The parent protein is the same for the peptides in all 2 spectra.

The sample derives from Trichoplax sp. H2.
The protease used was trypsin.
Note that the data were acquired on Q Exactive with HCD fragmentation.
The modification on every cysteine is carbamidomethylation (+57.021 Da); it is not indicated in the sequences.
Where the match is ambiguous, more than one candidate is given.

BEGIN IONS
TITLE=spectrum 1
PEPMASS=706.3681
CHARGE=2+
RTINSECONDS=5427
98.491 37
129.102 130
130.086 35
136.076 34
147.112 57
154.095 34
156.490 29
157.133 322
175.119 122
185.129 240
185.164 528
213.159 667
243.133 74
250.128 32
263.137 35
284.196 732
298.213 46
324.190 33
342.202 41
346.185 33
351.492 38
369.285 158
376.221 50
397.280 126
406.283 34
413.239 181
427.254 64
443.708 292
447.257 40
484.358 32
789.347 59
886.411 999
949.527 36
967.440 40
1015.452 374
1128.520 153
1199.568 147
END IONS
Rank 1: VLAIEPSNNQGNR
Chance of being right: 99%
Fragment matches:
- y8, 886.411
- b3, 284.196
- b2, 213.159
- a2, 185.164
- y9, 1015.452
- int(LA-CO), 157.133
- y8(2+), 443.708
- int(LA), 185.129
- a4, 369.285
- y11, 1199.568
- b4, 397.280
- y1, 175.119
- int(IE), 243.133
- int(LAIE), 427.254
- int(LAI), 298.213
- y3, 346.185

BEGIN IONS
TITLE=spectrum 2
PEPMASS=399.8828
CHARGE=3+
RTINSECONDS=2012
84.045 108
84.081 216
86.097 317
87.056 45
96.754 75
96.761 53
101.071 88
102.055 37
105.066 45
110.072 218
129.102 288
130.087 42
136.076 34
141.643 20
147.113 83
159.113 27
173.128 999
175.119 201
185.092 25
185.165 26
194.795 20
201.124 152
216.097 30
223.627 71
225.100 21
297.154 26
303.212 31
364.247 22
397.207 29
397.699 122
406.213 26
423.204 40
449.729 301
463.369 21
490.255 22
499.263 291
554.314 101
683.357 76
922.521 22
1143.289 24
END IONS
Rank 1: SLVSQEHNKR
Chance of being right: 99%
Fragment matches:
- a2, 173.128
- imm L/I, 86.097
- y7(2+), 449.729
- y8(2+), 499.263
- imm H, 110.072
- imm K-NH3, 84.081
- y1, 175.119
- b2, 201.124
- y6-NH3(2+), 397.699
- imm E-H2O, 84.045
- y4, 554.314
- imm Q, 101.071
- y5, 683.357
- imm N, 87.056
- imm E, 102.055
- y2, 303.212
- int(SQ), 216.097
- y6-H2O(2+), 397.207
- y6(2+), 406.213
- y8-H2O(2+), 490.255

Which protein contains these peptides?
Arf-GAP domain-containing protein (TRIADDRAFT_55214, B3RUA5, Trichoplax adhaerens).

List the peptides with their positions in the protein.
SLVSQEHNKR (18-27), VLAIEPSNNQGNR (808-820).

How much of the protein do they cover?
Coverage = 23/856 residues = 3%.